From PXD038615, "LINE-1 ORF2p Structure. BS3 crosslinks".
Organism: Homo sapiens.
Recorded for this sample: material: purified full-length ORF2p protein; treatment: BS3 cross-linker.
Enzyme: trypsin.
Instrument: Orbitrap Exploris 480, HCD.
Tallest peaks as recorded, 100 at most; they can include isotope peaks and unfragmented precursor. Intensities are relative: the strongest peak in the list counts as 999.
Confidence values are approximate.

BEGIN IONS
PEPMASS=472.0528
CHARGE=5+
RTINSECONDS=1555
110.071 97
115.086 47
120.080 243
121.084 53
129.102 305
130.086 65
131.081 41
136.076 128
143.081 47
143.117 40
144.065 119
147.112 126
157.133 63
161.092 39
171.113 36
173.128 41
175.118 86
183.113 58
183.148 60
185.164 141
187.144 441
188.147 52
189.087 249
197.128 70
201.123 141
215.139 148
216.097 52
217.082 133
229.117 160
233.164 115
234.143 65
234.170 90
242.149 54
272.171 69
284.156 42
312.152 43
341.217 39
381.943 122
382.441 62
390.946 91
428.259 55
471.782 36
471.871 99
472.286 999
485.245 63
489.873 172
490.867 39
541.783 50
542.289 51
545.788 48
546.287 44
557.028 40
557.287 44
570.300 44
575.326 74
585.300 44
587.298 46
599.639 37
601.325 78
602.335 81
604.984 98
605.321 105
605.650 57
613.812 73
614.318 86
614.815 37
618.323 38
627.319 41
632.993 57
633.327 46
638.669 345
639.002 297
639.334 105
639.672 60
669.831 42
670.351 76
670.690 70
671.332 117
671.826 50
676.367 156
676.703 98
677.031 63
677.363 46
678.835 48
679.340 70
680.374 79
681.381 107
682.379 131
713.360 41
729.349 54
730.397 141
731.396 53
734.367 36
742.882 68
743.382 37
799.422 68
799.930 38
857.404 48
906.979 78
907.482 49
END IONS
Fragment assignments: 638.669 -> y16^3, 129.102 -> y1-H2O, 639.002 -> y16^3 M+1, 229.117 -> b2, 676.367 -> y17^3, 201.123 -> a2, 147.112 -> y1, 639.334 -> y16^3 M+2, 605.321 -> y15^3 M+1, 676.703 -> y17^3 M+1, 604.984 -> y15^3, 110.071 -> immonium H, 614.318 -> y10^2, 906.979 -> y15^2, 679.340 -> y11^2 M+1, 742.882 -> y12^2, 799.422 -> y13^2, 130.086 -> y1-NH3, 234.143 -> y2, 639.672 -> y16^3 M+3, 605.650 -> y15^3 M+2, 729.349 -> y6, 907.482 -> y15^2 M+1, 678.835 -> y11^2, 857.404 -> y7, 312.152 -> b3-H2O, 669.831 -> y11-H2O^2, 799.930 -> y13^2 M+1, 614.815 -> y10^2 M+1, 743.382 -> y12^2 M+1, 734.367 -> y12-NH3^2
Assignment: IDTLTSQLKELEKQEQTHSK (99%)
Monoisotopic mass: 2355.2282 Da
Error: -0.2 ppm
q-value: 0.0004
Protein's organism: Homo sapiens
Measured neutral mass: 2355.228 Da
Stretches of unproven order: I1-D2, S6-Q7, L11-K13, E15-H18